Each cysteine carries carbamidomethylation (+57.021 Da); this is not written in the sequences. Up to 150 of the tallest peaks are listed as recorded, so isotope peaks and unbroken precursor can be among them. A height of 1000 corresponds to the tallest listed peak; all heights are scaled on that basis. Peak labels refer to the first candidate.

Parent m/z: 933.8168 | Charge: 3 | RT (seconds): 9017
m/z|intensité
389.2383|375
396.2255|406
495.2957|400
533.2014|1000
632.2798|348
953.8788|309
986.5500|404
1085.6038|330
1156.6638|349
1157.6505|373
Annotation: 389.2383 [y3], 986.5500 [y9], 1085.6038 [y10], 1156.6638 [y11], 533.2014 [b5], 632.2798 [b6], 396.2255 [PAAGV internal]
Interpretation: SDVCAVPAAGVVAEAM(+15.99)VAVELANAVLEK (0.60)
Neutral mass: 2798.429 Da

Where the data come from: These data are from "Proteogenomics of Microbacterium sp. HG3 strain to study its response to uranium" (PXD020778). Species: Microbacterium sp. Recorded for this sample: strain: HG3. Proteolysis was carried out with trypsin. The mass spectrometer was Q Exactive HF.